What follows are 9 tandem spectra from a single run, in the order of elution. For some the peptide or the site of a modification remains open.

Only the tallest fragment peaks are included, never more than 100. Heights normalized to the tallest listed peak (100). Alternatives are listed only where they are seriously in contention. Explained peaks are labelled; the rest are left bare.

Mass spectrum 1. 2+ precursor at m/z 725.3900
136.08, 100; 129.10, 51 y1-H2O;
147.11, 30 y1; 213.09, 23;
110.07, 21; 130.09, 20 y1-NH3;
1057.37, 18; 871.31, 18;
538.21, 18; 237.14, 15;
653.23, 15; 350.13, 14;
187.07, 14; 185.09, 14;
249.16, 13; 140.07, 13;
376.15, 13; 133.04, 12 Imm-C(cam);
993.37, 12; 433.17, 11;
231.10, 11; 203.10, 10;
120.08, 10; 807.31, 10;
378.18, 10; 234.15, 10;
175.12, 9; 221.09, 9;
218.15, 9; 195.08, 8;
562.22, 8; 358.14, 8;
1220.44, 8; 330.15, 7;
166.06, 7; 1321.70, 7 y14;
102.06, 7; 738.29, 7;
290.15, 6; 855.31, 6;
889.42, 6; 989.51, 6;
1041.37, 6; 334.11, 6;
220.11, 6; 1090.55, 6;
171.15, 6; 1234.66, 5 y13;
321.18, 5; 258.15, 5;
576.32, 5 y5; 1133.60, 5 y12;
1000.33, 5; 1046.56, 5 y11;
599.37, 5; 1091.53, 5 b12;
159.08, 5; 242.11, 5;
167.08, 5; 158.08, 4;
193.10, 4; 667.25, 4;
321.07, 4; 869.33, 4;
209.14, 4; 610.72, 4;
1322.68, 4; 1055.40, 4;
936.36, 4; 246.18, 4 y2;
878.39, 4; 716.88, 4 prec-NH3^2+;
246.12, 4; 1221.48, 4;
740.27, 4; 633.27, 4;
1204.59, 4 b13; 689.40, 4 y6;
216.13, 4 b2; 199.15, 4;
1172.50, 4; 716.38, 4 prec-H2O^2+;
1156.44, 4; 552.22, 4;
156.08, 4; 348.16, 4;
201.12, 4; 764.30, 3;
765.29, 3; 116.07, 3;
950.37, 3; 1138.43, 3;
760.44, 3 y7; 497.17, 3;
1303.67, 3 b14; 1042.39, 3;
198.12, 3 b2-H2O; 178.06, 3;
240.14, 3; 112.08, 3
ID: KSTSGGTAALGC(+57.02)LVK 0.90
PTMs: carbamidomethylation on C12 | Elemental formula: C60H108N18O21S | Precursor neutral mass: 1448.765 Da | Peptide ends: one end was not made by the enzyme | Order taken from the database: G5-A8, G11-C12

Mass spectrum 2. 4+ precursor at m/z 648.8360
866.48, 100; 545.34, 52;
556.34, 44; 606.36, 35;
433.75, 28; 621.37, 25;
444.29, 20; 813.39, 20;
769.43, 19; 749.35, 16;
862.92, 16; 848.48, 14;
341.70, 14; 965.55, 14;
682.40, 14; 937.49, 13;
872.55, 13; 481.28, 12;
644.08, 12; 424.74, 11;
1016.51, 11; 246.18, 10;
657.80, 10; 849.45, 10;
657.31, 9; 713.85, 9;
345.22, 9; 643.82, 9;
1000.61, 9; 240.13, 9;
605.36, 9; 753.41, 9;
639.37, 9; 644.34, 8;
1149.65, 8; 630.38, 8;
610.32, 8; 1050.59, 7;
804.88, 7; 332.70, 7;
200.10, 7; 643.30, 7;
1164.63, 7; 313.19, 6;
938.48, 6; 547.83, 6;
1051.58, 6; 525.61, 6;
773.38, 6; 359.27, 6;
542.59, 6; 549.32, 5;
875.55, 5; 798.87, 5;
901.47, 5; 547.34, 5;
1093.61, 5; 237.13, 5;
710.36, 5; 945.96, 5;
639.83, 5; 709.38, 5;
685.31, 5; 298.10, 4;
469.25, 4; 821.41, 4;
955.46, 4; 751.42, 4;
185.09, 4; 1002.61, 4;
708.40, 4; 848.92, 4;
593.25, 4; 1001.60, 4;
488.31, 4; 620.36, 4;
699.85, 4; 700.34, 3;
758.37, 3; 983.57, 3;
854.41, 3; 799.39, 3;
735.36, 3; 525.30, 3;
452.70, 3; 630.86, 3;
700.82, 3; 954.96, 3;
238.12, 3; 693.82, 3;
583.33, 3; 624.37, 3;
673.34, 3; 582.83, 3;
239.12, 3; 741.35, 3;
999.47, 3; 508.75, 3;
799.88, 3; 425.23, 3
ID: not identified
Precursor neutral mass: 2591.315 Da

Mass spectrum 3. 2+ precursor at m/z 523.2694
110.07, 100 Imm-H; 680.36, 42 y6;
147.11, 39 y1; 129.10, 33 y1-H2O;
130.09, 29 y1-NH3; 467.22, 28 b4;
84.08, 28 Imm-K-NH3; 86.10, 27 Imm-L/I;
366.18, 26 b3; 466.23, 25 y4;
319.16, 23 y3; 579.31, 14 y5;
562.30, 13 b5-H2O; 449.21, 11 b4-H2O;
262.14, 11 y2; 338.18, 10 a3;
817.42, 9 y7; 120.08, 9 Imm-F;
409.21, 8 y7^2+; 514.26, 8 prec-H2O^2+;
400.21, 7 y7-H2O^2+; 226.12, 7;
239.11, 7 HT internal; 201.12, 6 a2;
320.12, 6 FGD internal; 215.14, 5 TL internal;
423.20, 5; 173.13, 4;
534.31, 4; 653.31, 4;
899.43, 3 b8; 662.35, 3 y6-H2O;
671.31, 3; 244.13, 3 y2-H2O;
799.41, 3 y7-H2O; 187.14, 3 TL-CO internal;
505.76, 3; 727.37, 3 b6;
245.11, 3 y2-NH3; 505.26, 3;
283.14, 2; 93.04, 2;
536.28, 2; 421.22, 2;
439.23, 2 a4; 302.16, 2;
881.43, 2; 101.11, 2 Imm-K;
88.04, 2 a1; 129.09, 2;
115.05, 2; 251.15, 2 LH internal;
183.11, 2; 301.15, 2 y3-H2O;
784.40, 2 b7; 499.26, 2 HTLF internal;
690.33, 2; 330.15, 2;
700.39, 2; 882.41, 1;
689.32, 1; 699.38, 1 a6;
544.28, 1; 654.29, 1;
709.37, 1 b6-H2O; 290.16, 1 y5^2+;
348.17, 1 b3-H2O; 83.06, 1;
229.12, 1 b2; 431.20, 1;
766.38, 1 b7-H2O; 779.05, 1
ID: (+27.99)-SLHTLFGDK 0.70; else S(+27.99)LHTLFGDK 0.20
Too few site-determining ions to place the modification firmly.
Precursor neutral mass: 1044.524 Da

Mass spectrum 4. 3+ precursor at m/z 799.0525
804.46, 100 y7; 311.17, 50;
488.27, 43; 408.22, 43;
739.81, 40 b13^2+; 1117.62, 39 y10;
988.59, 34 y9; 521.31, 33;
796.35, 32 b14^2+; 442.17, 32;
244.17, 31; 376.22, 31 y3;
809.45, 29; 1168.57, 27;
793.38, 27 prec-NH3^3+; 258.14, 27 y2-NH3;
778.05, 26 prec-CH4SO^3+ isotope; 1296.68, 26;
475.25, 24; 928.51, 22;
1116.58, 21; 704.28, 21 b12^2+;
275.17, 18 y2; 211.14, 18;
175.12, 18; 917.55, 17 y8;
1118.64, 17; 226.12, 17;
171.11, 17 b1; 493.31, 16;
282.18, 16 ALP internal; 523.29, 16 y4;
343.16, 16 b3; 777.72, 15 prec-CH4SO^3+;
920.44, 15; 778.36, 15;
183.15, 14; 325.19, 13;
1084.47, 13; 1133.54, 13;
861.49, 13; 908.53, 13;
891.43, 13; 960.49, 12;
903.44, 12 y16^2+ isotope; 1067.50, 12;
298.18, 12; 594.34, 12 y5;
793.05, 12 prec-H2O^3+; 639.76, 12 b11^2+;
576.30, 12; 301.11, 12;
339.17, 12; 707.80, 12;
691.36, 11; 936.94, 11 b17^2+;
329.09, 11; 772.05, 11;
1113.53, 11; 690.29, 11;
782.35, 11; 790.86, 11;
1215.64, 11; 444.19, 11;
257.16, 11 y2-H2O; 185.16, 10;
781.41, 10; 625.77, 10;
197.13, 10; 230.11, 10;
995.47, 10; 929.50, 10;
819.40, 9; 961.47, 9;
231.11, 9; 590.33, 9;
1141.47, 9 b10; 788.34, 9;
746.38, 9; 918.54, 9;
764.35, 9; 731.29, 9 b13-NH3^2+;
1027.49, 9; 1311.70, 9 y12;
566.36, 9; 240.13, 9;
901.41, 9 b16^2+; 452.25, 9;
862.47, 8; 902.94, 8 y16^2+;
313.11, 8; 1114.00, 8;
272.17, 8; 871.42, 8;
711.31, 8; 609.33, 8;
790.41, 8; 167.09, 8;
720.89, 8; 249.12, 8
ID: (+42.01)-KGDTFSC(+57.02)M(+15.99)VGHEALPLAFTQK 0.90
PTMs: acetylation on the N-terminus, carbamidomethylation on C7 and oxidation on M8 | Elemental formula: C105H163N27O33S2 | Precursor neutral mass: 2394.136 Da | Order taken from the database: G2-D3, T4-F5, S6-V9, P15-L16, Q20-K21

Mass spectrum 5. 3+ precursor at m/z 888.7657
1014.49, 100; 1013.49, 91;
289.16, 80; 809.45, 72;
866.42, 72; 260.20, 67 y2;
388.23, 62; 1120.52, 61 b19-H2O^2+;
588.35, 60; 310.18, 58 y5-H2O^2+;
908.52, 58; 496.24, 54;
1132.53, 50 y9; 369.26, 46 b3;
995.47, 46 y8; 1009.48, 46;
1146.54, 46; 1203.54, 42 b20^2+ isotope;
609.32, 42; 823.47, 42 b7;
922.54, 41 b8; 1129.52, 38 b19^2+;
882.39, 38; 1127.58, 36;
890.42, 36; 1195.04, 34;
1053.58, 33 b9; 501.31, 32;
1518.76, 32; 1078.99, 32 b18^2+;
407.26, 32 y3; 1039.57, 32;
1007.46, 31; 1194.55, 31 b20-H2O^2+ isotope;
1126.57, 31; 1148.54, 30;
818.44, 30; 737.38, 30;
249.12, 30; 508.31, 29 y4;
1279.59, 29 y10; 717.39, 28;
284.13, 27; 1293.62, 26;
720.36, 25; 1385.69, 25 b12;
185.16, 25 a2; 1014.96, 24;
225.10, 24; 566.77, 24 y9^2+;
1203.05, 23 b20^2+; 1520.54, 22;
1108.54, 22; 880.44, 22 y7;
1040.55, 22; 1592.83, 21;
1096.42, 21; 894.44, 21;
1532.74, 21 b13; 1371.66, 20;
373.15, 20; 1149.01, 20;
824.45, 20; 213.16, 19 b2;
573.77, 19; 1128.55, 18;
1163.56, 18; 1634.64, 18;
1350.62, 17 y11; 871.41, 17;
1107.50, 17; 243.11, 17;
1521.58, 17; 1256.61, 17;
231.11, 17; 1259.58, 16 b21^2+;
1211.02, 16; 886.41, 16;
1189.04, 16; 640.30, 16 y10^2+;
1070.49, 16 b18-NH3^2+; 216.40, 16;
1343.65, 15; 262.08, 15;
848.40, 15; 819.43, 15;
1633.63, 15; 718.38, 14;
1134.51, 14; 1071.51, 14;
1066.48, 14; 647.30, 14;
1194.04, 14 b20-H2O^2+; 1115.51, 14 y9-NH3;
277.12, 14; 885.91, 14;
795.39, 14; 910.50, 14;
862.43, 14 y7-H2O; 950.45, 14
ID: LVRPE(+14.02)VDVMC(+57.02)TAFHDNEETFLK 0.40; else LVRPEVD(+14.02)VMC(+57.02)TAFHDNEETFLK 0.20; else LVRPEVDVMC(+57.02)TAFHDNEE(+14.02)TFLK 0.15
Too few site-determining ions to place the modification firmly.
Precursor neutral mass: 2663.275 Da

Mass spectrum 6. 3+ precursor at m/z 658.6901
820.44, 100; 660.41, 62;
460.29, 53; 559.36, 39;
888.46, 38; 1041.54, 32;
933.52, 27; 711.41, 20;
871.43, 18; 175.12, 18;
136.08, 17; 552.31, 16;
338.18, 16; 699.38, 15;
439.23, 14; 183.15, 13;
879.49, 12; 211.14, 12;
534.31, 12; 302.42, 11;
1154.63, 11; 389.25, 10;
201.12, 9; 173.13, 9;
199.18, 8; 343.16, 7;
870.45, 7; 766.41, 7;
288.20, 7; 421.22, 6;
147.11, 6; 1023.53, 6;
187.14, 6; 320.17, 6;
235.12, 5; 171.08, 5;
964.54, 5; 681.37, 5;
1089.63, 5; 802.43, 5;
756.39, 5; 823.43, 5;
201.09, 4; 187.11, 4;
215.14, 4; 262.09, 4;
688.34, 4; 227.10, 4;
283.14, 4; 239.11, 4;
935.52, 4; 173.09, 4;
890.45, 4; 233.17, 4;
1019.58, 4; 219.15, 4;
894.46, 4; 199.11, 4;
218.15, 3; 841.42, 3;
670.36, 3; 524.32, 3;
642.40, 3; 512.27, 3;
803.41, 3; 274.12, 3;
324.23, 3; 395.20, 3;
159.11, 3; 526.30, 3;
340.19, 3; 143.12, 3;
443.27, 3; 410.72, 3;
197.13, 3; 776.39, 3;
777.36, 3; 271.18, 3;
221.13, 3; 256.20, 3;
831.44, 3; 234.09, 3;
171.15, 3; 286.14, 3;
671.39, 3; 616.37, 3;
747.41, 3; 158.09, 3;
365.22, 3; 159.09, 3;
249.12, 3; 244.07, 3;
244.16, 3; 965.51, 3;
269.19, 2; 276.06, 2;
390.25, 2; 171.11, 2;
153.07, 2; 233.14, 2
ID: unknown
Precursor neutral mass: 1973.048 Da

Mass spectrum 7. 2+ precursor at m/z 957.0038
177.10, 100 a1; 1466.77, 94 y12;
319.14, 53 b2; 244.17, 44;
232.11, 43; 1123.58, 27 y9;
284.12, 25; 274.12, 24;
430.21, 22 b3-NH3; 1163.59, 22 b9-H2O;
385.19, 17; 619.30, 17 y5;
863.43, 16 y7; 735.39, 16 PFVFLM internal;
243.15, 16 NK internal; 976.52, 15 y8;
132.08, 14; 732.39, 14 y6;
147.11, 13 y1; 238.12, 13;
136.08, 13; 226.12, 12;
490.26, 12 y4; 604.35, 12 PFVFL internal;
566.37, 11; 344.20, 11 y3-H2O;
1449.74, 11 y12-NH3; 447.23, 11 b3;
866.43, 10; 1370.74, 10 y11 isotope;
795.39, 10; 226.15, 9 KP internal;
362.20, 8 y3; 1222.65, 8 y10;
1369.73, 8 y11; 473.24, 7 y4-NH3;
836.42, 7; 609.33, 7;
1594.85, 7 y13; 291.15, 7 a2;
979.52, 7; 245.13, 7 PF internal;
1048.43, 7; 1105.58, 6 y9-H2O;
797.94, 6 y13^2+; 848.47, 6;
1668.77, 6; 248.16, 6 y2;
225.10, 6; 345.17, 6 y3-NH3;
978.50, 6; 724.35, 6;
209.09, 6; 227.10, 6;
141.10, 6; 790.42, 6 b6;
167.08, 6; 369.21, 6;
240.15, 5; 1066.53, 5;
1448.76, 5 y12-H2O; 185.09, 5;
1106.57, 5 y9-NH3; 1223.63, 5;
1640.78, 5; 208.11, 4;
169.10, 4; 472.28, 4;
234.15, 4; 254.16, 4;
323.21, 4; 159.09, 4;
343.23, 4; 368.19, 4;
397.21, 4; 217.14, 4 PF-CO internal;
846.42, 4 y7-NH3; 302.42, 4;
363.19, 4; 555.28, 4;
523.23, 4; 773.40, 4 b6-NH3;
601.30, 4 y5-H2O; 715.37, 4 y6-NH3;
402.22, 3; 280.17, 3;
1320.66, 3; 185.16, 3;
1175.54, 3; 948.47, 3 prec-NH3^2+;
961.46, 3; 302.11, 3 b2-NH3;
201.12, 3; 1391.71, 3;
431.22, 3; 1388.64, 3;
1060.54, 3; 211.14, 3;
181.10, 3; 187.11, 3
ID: (+57.02)-FNKPFVFLMIEQNTK 0.75
Precursor neutral mass: 1911.993 Da

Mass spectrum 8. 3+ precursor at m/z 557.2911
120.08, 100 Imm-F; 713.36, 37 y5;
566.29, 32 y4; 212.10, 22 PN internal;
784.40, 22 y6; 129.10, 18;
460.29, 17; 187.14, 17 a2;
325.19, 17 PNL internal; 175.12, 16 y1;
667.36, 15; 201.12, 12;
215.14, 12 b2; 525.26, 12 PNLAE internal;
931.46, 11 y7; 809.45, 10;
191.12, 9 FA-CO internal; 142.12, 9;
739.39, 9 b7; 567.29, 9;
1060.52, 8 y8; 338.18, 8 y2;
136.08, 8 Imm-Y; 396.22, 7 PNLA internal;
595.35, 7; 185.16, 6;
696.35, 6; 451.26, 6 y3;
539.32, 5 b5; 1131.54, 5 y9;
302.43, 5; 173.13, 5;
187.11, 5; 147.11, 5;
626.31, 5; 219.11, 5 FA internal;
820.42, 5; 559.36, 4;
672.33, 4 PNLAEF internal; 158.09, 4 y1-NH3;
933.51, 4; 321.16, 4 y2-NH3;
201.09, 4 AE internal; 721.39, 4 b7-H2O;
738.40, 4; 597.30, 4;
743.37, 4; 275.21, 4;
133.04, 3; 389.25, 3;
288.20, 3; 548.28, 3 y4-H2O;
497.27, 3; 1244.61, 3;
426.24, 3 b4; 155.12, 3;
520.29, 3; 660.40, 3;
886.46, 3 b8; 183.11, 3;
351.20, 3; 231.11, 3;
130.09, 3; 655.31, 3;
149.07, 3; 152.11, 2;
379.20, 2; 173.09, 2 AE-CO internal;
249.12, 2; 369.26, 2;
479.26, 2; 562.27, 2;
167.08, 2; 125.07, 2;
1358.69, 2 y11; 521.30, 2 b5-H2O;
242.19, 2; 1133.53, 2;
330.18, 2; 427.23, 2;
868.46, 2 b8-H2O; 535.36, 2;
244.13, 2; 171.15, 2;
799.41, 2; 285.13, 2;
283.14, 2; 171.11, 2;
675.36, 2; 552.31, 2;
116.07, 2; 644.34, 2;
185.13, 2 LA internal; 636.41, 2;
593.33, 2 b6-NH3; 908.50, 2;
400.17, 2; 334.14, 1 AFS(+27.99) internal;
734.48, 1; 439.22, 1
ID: ITPNLAEFAFS(+27.99)LYR 0.90
PTMs: formylation on S11 | Elemental formula: C79H116N18O22 | Precursor neutral mass: 1668.851 Da | Order taken from the database: I1-T2

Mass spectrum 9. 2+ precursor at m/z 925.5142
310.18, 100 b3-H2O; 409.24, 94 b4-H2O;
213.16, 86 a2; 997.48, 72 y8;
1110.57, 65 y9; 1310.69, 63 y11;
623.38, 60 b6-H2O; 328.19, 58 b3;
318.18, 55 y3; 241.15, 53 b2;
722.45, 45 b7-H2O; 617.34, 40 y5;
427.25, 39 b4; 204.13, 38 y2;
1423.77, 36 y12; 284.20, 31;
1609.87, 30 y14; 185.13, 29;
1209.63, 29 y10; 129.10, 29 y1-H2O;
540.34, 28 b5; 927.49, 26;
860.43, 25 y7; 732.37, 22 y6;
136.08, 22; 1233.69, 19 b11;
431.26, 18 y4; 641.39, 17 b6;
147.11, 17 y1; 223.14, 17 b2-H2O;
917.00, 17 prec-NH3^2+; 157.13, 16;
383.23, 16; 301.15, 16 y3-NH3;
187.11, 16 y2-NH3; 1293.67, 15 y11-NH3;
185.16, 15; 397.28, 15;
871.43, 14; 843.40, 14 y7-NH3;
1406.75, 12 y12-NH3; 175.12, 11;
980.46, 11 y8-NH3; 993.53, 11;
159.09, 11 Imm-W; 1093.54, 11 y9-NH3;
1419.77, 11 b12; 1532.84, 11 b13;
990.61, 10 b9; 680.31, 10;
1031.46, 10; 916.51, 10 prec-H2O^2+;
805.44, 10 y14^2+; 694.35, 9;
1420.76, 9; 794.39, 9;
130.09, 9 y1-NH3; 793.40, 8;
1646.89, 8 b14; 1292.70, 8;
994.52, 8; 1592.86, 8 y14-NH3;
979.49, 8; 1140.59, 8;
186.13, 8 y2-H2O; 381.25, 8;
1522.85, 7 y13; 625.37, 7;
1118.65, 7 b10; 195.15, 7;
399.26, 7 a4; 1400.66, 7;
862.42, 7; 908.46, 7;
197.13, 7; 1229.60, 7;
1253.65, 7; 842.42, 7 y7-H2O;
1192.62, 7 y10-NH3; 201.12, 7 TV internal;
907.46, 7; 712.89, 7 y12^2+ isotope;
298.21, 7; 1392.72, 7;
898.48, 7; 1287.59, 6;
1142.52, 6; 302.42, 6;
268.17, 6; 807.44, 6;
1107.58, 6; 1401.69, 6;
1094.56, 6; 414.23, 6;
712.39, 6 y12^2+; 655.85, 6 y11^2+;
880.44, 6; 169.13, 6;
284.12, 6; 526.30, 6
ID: (+42.01)-VVSVLTVLHQDWLNGK 0.85
PTMs: acetylation on the N-terminus | Elemental formula: C85H136N22O24 | Precursor neutral mass: 1849.014 Da | Order taken from the database: V1-V2

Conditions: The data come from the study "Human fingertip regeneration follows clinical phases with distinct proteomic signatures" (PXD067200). The origin of the sample is Homo sapiens. Experimental condition: material: wound fluid; clinical group: fingertip amputation wound; treatment: silicone finger cap. Enzyme used for proteolysis: trypsin. Instrument used: Q Exactive HF.